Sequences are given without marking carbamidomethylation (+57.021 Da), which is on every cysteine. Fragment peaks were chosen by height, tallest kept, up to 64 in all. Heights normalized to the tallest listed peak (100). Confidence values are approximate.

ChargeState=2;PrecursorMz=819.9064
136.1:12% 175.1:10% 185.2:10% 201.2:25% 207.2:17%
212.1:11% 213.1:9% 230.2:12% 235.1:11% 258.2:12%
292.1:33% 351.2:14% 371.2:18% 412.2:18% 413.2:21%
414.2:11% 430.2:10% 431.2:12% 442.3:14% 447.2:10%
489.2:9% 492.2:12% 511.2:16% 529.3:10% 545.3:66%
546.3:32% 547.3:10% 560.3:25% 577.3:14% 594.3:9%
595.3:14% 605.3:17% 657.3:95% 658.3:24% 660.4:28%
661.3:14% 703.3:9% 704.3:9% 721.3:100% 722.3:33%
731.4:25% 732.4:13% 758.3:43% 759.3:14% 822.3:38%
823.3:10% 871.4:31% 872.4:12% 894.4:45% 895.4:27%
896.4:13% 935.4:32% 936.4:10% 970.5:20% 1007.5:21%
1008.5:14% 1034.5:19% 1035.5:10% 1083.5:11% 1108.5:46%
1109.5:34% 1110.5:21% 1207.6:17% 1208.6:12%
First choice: AYGAELVLTPGSEGM(ox)K - 0.99
PTMs: oxidation on M15; Formula: C71H115N17O25S; Monoisotopic mass: 1637.7971 Da; Matched intensity: 29%; Cleavages seen: 8 of 15; Measured neutral mass: 1637.798 Da; Order not fixed by the main ion series: A1-Y2, A4-E5, P10-E13, G14-K16
What each peak is: 136.1 is imm(Y); 207.2 is a_2; 235.1 is b_2; 292.1 is b_3; 351.2 is y_3; 492.2 is b_5; 577.3 is a_6; 605.3 is b_6; 703.3 is y_7-H2O or y_14++; 704.3 is b_7; 721.3 is y_7; 722.3 is y_7 isotope; 822.3 is y_8; 823.3 is y_8 isotope; 935.4 is y_9; 936.4 is y_9 isotope; 1034.5 is y_10; 1035.5 is y_10 isotope

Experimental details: The specimen is from Trichodesmium erythraeum IMS101. Conditions of this sample: strain: IMS101. Digested with trypsin. MS instrument: Orbitrap Fusion. Fragment tolerance: 0.5 m/z.